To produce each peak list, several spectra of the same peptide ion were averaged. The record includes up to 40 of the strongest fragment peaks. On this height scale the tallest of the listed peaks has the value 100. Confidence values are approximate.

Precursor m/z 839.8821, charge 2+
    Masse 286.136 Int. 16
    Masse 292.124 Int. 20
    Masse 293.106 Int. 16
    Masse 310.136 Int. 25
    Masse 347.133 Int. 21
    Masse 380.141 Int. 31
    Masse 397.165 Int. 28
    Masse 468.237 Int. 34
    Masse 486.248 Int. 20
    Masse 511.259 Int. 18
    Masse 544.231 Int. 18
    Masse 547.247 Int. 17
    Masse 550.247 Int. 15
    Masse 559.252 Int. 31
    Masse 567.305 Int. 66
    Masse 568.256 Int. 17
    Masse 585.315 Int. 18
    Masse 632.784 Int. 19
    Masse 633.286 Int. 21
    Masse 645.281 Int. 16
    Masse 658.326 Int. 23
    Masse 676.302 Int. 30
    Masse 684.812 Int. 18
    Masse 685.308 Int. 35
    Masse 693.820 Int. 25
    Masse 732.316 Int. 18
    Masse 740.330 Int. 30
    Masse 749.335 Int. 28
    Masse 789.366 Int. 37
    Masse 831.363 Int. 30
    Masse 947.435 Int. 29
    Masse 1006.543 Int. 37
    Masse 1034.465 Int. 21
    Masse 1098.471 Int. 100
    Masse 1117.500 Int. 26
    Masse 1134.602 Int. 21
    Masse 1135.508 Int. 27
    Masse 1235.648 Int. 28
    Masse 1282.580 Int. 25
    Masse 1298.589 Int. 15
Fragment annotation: y2 +QY = 310.136; y3 +S = 397.165; y4 +F = 544.231; y5 +T = 645.281; y6 +S = 732.316; b4 = 511.259; b5 +F = 658.326; b6 +M = 789.366; b8 +GT = 947.435; b9 +S = 1034.465; b10 +T = 1135.508; b10²⁺ = 568.256; b11 +F = 1282.580; b12²⁺ +S = 685.308; b13²⁺ +Q = 749.335; y2-H2O = 292.124; y2-NH3 = 293.106; y3-NH3 = 380.141; b10-H2O = 1117.500; b10-H2O²⁺ = 559.252; b11-H2O²⁺ = 632.784; b12-H2O²⁺ = 676.302; b13-H2O²⁺ = 740.330; prec-NH3²⁺ = 831.363; b11-H2O²⁺ M+1 = 633.286
Putative peptide: PIYHFMGTSTFSQY (99%)
PTMs: none
Molecular formula: C79H107N17O22S

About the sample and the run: Taxon: Zea mays. The experiment used CID for fragmentation.